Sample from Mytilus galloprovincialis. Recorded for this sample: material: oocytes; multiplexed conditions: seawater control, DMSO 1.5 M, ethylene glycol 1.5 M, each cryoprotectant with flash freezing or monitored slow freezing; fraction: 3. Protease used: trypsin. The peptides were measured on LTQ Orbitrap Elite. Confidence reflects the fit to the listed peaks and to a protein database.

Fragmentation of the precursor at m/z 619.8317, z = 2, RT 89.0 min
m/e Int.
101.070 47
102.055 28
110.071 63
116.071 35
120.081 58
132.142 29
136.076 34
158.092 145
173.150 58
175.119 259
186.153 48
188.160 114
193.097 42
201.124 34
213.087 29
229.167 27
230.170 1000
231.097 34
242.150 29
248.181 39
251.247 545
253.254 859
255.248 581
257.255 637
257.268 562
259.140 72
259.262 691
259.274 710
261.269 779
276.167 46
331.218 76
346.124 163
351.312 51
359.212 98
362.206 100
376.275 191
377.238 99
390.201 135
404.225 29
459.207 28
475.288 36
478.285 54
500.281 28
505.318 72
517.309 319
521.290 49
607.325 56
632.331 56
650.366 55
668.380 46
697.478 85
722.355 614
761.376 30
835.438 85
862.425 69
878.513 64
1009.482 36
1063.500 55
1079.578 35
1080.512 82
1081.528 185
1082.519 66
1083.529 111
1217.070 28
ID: (+229.16)-FTEDIQTR (0.99)
PTMs: a TMT 6/10/11-plex tag on the N-terminus
Calculated monoisotopic mass: 1237.6506 Da
Error: -1.4 ppm
Intensity explained: 28%
Bonds covered: 7 of 7
Species: Mytilus galloprovincialis
Measured neutral mass: 1237.649 Da
Interpreted peaks: 175.12 [y1 +R] | 276.17 [y2 +T] | 404.23 [y3 +Q] | 517.31 [y4 +I] | 632.33 [y5 +D] | 761.38 [y6 +E] | 862.43 [y7 +T] | 377.24 [b1 +(+229.16)-F] | 478.29 [b2 +T] | 607.33 [b3 +E] | 722.36 [b4 +D] | 835.44 [b5 +I] | 158.09 [y1-NH3] | 259.14 [y2-NH3] | 500.28 [y4-NH3] | 101.07 [Imm-Q] | 102.06 [Imm-E] | 120.08 [Imm-F] | 230.17 [whole tag]